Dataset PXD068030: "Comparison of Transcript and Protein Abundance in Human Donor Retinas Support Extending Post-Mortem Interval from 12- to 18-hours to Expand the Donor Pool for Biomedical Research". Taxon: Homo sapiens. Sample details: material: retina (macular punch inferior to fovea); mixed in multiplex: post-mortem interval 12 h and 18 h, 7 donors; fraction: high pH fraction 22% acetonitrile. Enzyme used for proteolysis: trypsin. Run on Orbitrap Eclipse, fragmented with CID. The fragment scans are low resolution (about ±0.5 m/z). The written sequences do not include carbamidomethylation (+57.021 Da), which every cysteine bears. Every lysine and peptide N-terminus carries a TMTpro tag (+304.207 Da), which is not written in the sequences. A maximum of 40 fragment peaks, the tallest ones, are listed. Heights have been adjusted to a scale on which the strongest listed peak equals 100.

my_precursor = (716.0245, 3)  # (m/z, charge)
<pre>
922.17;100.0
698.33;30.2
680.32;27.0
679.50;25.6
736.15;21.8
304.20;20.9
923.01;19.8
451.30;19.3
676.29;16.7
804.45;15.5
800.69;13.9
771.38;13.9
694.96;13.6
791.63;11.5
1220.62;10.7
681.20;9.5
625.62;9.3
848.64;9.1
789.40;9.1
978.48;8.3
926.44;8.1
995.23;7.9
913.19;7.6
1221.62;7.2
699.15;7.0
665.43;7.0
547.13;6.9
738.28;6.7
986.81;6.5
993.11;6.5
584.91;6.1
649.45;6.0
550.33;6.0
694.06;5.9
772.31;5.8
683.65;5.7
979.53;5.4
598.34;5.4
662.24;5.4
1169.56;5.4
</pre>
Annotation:
ion	m/z
y2 +ER	304.20
y5 +EQD	676.29
y6 +I	789.40
y7 +H	926.44
y9^2+ +LE	584.91
y10^2+ +E	649.45
b5	978.48
b7 +LE	1220.62
b8^2+ +H	679.50
b9^2+ +I	736.15
b10^2+ +E	800.69
b12^2+ +QD	922.17
y6-H2O	771.38
b10-H2O^2+	791.63
b12-H2O^2+	913.19
b5 13C	979.53
b7 13C	1221.62
Top candidate: WMNIELEHIEQDER, high, 99%
PTMs: only the fixed ones
Formula: C87[13C]7H145N23[15N]2O30S
Mass error: +1.5 ppm
Intensity explained: 55%
Bond coverage: 7 of 13
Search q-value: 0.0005
Protein's organism: Homo sapiens
Measured neutral mass: 2145.052 Da
Peptide ends: one end was not made by the enzyme